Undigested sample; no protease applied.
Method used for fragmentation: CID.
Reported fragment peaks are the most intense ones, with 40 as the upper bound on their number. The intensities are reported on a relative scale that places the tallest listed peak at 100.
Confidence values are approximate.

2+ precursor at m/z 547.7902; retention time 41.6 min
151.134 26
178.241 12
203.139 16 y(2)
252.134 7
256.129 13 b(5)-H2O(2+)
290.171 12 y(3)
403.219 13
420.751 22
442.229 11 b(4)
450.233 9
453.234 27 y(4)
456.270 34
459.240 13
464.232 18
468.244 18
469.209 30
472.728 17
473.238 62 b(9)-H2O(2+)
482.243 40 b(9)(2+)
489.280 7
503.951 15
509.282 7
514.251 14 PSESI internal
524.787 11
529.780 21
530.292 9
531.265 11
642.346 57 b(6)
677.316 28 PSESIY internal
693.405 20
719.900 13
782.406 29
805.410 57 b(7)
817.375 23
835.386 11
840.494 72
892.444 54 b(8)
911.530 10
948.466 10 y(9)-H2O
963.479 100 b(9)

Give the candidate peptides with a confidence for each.
KPSESIYSAL
Conf.: almost certain
Other possibilities: none

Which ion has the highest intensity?
The peak at m/z 963.479 comes from b(9), that is, the first 9 residues (KPSESIYSA), charge 1+.